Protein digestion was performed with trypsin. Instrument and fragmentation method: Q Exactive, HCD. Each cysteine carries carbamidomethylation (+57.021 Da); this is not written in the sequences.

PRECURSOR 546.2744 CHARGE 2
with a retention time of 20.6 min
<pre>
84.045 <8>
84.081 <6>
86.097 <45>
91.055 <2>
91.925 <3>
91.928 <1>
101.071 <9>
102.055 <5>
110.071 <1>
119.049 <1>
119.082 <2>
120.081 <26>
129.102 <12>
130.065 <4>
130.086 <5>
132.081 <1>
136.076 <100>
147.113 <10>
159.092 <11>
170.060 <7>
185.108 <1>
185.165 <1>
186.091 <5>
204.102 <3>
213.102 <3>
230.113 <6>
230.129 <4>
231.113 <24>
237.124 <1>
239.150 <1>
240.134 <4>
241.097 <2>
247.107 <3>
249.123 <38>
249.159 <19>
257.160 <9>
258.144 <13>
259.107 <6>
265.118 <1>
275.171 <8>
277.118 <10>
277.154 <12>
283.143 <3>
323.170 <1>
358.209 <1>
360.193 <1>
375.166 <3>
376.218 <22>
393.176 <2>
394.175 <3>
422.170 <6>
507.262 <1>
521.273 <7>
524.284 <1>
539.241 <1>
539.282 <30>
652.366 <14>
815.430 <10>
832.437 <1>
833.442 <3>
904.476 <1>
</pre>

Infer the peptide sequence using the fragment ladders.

The precursor's neutral mass is 1090.534 Da, given m/z 546.2744 and charge 2+.

y-ion series, C-terminus onward, starting at 19.018 (water plus a proton):
y1 147.113: +128.095 = K
y2 275.171: +128.058 = Q
y3 376.218: +101.047 = T
y4 539.282: +163.064 = Y
y5 652.366: +113.084 = L/I
y6 815.430: +163.064 = Y
Last y ion to MH+: 276.11 = a mass that would fit E + F

These singly charged ions give only part of the sequence: <276.11>YLYTQK. L is written for L/I.

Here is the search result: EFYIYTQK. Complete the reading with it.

276.11 Da is EF, whose residues add up to 276.111.
Whole peptide: calculated 1090.534 Da, measured 1090.534.

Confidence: 99%
Explained peaks: 136.076 -> Y immonium, 86.097 -> L/I immonium, 249.123 -> a2, 539.282 -> y4, 120.081 -> F immonium, 376.218 -> y3, 249.159 -> int. YI-CO, 652.366 -> y5, 258.144 -> y2-NH3, 129.102 -> y1-H2O, 277.154 -> int. YI, 147.113 -> y1, 815.430 -> y6, 277.118 -> b2, 257.160 -> y2-H2O, 101.071 -> Q immonium, 275.171 -> y2, 84.045 -> E-H2O immonium, 521.273 -> y4-H2O, 422.170 -> b3-H2O, 84.081 -> K-NH3 immonium, 259.107 -> b2-H2O, 230.113 -> int. TQ, 102.055 -> a1, 130.086 -> y1-NH3, 375.166 -> int. YTQ-H2O, 247.107 -> int. YT-H2O, 393.176 -> int. YTQ, 265.118 -> int. YT, 237.124 -> int. YT-CO, 358.209 -> y3-H2O